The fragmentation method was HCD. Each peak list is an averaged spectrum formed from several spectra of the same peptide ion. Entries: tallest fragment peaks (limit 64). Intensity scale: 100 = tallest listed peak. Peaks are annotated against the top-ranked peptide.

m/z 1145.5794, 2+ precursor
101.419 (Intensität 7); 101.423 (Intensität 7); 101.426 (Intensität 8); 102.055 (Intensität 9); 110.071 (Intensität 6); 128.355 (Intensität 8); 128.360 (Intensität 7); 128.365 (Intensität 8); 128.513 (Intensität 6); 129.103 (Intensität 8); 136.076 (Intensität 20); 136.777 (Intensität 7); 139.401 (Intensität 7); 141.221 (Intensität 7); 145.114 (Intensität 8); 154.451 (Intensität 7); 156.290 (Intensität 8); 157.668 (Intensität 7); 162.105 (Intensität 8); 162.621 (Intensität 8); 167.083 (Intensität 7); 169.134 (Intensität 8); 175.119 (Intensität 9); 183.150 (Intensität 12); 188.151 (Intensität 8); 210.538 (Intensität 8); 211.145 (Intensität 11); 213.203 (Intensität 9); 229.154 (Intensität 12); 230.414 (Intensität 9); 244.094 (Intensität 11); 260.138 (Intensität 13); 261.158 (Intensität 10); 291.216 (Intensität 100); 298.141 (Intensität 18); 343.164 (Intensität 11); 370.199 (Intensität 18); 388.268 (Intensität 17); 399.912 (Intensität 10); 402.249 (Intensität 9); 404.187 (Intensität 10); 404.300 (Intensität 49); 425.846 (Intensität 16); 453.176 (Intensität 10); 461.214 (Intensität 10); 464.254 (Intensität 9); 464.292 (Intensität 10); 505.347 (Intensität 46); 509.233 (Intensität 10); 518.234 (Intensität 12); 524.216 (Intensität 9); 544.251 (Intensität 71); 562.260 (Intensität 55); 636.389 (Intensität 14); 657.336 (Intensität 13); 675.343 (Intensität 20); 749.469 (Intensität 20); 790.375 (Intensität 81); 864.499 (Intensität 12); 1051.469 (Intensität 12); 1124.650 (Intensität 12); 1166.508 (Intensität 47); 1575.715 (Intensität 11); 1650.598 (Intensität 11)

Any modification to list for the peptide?
Yes, list an iTRAQ 4-plex tag on the N-terminus and an iTRAQ 4-plex tag on K18.

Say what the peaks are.
260.138 is b1; 261.158 is FL internal; 291.216 is y1; 404.187 is b3; 404.300 is y2; 461.214 is b4; 505.347 is y3; 524.216 is FNDF internal; 544.251 is b5-18; 562.260 is b5; 636.389 is y4; 657.336 is b6-18; 675.343 is b6; 749.469 is y5; 790.375 is b7; 864.499 is y6; 1051.469 is b9; 1124.650 is y8; 1166.508 is b10

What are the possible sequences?
[iTRAQ4plex]-DGSGTIDFNDFLDIMTIK[iTRAQ4plex], 99%

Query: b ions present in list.
b1, b3, b4, b5, b6, b7, b9 and b10.

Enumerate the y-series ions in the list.
y1, y2, y3, y4, y5, y6 and y8.

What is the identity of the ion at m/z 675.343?
The peak at m/z 675.343 is the ion b6, which here means the first 6 residues (DGSGTI), charge 1+.